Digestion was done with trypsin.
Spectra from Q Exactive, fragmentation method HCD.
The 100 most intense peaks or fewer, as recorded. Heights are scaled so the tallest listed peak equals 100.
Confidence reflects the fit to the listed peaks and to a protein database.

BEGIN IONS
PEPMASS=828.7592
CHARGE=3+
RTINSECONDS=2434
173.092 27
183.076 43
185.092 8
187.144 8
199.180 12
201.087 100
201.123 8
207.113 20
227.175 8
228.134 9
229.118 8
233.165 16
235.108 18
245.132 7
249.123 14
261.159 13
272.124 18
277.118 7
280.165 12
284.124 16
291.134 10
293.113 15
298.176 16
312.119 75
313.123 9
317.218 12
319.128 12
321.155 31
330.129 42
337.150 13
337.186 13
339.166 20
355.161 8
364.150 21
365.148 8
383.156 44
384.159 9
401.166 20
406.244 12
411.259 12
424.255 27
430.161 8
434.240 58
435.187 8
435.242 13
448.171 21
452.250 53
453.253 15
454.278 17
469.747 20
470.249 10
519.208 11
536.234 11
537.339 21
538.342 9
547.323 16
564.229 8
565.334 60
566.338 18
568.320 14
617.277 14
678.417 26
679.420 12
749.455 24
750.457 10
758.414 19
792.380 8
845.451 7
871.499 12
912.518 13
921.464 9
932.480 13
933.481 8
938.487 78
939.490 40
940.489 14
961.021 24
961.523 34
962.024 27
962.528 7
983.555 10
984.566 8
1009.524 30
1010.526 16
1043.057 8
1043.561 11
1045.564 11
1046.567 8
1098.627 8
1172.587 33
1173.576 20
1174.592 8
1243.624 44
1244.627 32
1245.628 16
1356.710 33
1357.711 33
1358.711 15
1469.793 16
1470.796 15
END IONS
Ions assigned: a2 (173.09), b2-H2O (183.08), internal PS (185.09), internal LI-CO (199.18), b2 (201.09), internal SL (201.12), internal AY-CO (207.11), internal LI (227.18), internal IN (228.13), internal AY (235.11), internal AEA (272.12), internal PSL-H2O (280.17), internal PSL (298.18), b3-H2O (312.12), b3-H2O M+1 (313.12), y3 (317.22), b3 (330.13), internal PGPS (339.17), internal EAY (364.15), b4-H2O (383.16), b4-H2O M+1 (384.16), b4 (401.17), internal PSLI (411.26), internal AEAY (435.19), internal PGPSL (452.25), internal PGPSL M+1 (453.25), y4 (454.28), y8(2+) (469.75), y8(2+) M+1 (470.25), a5 (536.23), b5 (564.23), internal PGPSLI (565.33), internal PGPSLI M+1 (566.34), y5 (568.32), y8-NH3 (921.46), y8 (938.49), y8 M+1 (939.49), y8 M+2 (940.49), y18(2+) (961.02), y18(2+) M+1 (961.52), y18(2+) M+2 (962.02), y18(2+) M+3 (962.53), y9 (1009.52), y9 M+1 (1010.53), y10 (1172.59), y11 (1243.62), y11 M+1 (1244.63), y11 M+2 (1245.63), y12 (1356.71), y12 M+1 (1357.71), y12 M+2 (1358.71), y13 (1469.79), y13 M+1 (1470.80)
Possible sequences:
- EAEAYPGPSLIIAYAPC[Carbamidomethyl]INHGIK | 0.50
- EAEAYPGPSLIIAYAPC[Carbamidomethyl]INHGLK | 0.50